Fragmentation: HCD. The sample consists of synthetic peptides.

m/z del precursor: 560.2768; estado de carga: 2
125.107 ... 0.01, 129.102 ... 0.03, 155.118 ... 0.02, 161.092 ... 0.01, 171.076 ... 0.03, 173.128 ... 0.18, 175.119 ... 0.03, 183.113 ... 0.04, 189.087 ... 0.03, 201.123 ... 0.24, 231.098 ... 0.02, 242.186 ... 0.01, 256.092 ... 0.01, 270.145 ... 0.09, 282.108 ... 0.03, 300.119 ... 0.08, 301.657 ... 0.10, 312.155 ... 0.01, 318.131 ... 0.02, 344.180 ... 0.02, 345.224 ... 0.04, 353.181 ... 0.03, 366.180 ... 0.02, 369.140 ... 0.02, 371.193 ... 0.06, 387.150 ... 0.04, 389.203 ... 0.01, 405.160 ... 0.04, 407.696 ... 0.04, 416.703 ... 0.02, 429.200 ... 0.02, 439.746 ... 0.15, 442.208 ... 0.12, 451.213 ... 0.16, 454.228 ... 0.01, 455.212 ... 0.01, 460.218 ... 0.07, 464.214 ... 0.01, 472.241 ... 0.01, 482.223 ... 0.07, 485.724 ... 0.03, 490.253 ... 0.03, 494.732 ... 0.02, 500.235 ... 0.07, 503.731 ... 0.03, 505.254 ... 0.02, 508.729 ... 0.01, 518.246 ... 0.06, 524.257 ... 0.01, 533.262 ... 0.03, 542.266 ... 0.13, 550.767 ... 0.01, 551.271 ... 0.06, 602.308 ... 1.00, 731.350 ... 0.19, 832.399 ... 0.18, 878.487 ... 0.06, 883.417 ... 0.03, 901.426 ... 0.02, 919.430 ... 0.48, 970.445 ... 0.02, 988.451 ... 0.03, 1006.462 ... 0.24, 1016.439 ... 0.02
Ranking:
1. LSSTEPC(cam)GLR (prob. 0.99)
Modified residues: carbamidomethylation on C7; Elemental formula: C45H78N14O17S; Bonds covered: 8 of 9; Neutral mass: 1118.539 Da
Peak labels:
161.092	int(ST-CO)
171.076	int(ST-H2O)
173.128	a2+
175.119	y1+
183.113	b2-H2O+
189.087	int(ST)
201.123	b2+
231.098	int(TE)
270.145	b3-H2O+
300.119	int(STE-H2O)
301.657	y5++
318.131	int(STE)
345.224	y3+
366.180	y6++
371.193	b4-H2O+
389.203	b4+
405.160	int(SSTE)
407.696	y7-H2O++
416.703	y7++
451.213	y8-H2O++
460.218	y8++
490.253	a5+
494.732	y9-H2O++
500.235	b5-H2O+
503.731	y9++
505.254	y4+
518.246	b5+
551.271	parent-H2O++
602.308	y5+
731.350	y6+
832.399	y7+
901.426	y8-H2O+
919.430	y8+
988.451	y9-H2O+
1006.462	y9+